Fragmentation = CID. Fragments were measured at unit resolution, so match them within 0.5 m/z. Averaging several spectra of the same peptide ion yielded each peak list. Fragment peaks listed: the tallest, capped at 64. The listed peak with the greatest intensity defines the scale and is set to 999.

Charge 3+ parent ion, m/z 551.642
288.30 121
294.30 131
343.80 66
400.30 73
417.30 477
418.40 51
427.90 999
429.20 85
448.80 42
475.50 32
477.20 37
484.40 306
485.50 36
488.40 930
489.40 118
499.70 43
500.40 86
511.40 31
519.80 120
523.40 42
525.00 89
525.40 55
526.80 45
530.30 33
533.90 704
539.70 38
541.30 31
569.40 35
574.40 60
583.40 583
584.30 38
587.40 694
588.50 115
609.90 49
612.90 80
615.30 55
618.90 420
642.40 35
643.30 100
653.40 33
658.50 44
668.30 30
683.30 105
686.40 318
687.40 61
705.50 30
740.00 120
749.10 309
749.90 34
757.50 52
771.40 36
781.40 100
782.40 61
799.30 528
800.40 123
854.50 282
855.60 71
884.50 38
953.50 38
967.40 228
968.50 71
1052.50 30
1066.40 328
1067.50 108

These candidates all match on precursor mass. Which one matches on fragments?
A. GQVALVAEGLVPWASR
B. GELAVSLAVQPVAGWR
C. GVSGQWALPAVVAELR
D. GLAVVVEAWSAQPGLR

Answer: C, GVSGQWALPAVVAELR. b and y ions matched: 0 for A, 5 for B, 20 for C and 3 for D.

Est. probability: 99%
Labelled peaks: 288.30 -> y(2) | 294.30 -> y(5)(2+) | 417.30 -> y(3) | 418.40 -> y(3) 13C | 427.90 -> y(8)(2+) | 429.20 -> b(5) | 448.80 -> b(9)(2+) | 484.40 -> y(9)(2+) or b(10)(2+) | 488.40 -> y(4) | 489.40 -> y(4) 13C | 519.80 -> y(10)(2+) | 525.00 -> b(11)-18(2+) | 533.90 -> b(11)(2+) | 569.40 -> y(5)-18 | 583.40 -> b(12)(2+) | 587.40 -> y(5) | 588.50 -> y(5) 13C | 612.90 -> y(11)(2+) | 615.30 -> b(6) | 618.90 -> b(13)(2+) | 683.30 -> b(14)(2+) | 686.40 -> y(6) or b(7) | 705.50 -> y(13)(2+) | 740.00 -> b(15)(2+) or y(14)-18(2+) | 749.10 -> y(14)(2+) | 757.50 -> y(7) | 781.40 -> b(8)-18 | 799.30 -> b(8) | 800.40 -> b(8) 13C | 854.50 -> y(8) | 855.60 -> y(8) 13C | 967.40 -> b(10) or y(9) | 1066.40 -> b(11) | 1067.50 -> b(11) 13C